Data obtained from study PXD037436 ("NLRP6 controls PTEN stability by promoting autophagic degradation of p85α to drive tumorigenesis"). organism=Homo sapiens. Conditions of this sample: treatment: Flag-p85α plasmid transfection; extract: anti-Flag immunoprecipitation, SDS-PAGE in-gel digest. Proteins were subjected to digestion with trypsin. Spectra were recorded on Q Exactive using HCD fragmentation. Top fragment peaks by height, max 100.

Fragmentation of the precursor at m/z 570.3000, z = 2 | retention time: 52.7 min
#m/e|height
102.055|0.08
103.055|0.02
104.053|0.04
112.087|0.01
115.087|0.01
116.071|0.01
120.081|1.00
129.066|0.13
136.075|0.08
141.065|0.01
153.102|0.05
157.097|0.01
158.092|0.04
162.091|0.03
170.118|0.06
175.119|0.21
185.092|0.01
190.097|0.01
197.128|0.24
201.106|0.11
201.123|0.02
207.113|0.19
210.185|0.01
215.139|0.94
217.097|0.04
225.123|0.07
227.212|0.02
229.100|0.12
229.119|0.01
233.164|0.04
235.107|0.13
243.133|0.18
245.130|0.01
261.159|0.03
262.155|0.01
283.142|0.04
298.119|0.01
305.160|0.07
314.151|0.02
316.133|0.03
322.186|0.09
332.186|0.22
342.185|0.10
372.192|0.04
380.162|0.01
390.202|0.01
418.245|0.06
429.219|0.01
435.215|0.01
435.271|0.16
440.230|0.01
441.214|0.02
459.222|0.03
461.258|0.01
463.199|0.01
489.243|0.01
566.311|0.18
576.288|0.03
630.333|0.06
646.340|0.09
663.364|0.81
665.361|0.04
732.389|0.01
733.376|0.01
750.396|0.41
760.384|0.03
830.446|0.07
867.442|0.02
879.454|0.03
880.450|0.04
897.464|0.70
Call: EIFSPMLFR
Match confidence: 0.99
Chemical formula: C54H82N12O13S | Calculated monoisotopic mass: 1138.5845 Da | Mass error: +0.8 ppm | Bond coverage: 7 of 8 | Source protein: Phosphatidylinositol 3-kinase regulatory subunit alpha (PIK3R1, P27986) | Residues: 266-274 | Specificity: one end was not made by the enzyme | Residues the ladder does not order: E1-I2
Peak identities:
120.081  immonium F
215.139  a2
663.364  y5
897.464  y7
750.396  y6
332.186  y5²⁺
175.119  y1
207.113  internal FS-CO
243.133  b2
566.311  y4
435.271  y3
235.107  internal FS
229.100  internal PM
201.106  internal PM-CO
342.185  internal PML
322.186  y2
646.340  y5-NH3
102.055  a1
305.160  y2-NH3
225.123  b2-H2O
418.245  y3-NH3
158.092  y1-NH3
104.053  immonium M
217.097  internal FS-H2O
233.164  internal IF-CO
372.192  b3-H2O
879.454  y7-H2O
316.133  internal SPM
261.159  internal IF
459.222  b4-H2O
245.130  internal ML
157.097  internal SP-CO
463.199  internal FSPM
298.119  internal SPM-H2O
185.092  internal SP
440.230  y7-H2O²⁺
733.376  y6-NH3
112.087  immonium R-NH3
429.219  internal SPML
390.202  b3
732.389  y6-H2O